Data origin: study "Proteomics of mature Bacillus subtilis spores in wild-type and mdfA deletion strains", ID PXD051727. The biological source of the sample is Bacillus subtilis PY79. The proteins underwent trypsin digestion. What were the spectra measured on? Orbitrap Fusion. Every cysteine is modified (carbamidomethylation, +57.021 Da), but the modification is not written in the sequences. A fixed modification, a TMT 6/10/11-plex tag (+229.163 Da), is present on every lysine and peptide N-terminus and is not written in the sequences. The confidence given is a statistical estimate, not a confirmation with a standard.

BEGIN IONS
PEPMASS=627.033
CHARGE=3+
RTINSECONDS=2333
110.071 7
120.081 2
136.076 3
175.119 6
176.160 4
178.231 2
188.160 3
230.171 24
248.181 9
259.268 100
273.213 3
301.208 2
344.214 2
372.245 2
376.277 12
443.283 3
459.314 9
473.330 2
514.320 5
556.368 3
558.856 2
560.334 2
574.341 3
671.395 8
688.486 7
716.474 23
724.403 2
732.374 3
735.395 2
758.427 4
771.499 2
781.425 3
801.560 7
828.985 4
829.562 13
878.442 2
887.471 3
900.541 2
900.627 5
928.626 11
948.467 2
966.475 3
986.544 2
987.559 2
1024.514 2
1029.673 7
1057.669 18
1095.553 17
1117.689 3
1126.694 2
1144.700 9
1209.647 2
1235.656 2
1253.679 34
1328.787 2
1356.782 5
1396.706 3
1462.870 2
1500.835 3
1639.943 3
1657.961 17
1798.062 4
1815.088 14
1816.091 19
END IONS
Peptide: KEIVESPDM[+15.9949]K (0.99)
Modifications: oxidation on M9 | Theoretical neutral mass: 1878.0741 Da | Intensity explained: 35% | Backbone bonds with an ion: 7 of 9 | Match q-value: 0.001 | Neutral mass: 1878.077 Da
Labelled peaks: tag ion at 230.171, b2 at 716.474, b5 at 1057.669, b3 at 829.562, y1 at 376.277, b4 at 928.626, y2-CH4SO at 459.314, b6 at 1144.700, y4-CH4SO at 671.395, a5 at 1029.673, a3 at 801.560, a4 at 900.627, b8 at 1356.782, y5-CH4SO at 758.427, y3-CH4SO at 574.341, y6-CH4SO at 887.471, y4 at 735.395, a8 at 1328.787, b6-H2O at 1126.694, y7-CH4SO at 986.544